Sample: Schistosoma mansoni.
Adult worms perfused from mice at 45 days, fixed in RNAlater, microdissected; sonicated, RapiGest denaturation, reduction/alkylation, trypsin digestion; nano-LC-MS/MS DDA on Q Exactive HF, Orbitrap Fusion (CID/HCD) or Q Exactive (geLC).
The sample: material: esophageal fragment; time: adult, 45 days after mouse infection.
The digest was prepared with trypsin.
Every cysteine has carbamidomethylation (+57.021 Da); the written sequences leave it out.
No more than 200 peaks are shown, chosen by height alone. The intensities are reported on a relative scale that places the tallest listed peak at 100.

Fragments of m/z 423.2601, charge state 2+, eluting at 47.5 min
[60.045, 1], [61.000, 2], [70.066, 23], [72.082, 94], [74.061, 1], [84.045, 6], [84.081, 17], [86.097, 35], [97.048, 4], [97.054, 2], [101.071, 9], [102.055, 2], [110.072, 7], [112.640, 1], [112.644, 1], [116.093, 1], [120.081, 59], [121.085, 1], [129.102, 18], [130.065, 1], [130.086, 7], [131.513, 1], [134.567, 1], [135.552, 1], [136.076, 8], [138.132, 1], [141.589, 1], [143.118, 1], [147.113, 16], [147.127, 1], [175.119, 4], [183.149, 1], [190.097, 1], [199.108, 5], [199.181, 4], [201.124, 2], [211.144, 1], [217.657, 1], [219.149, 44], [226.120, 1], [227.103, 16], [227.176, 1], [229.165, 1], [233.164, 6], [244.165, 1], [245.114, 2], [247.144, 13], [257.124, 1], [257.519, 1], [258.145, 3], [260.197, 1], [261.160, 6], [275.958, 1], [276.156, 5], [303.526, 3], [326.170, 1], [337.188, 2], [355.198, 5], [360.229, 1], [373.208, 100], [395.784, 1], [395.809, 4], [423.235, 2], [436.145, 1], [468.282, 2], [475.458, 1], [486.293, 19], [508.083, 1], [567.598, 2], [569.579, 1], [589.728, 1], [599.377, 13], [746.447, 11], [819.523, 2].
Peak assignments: imm P 70.07; imm V 72.08; imm E-18 84.05; imm K-17 84.08; imm L/I 86.10; imm E 102.06; imm F 120.08; imm F 13C 121.09; y(1)-18 129.10; y(1)-17 130.09; y(1) 147.11; internal-LP-28 183.15; internal-PE-28 199.11; internal-LL-28 199.18; internal-LP 211.14; a(2) 219.15; internal-PE 227.10; internal-LL 227.18; internal-FL-28 233.16; b(2) 247.14; y(2)-18 258.15; internal-FL 261.16; y(2) 276.16; y(3)-18 355.20; b(3) 360.23; y(3) 373.21; y(4)-18 468.28; y(4) 486.29; y(5) 599.38; y(6) 746.45
Proposed peptide: VFLLPEK, probability 0.99
Modified residues: none; Calculated monoisotopic mass: 844.5058 Da; Precursor mass error: -0.2 ppm; Bonds covered: 6 of 6; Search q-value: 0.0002; Order not shown by the fragments: none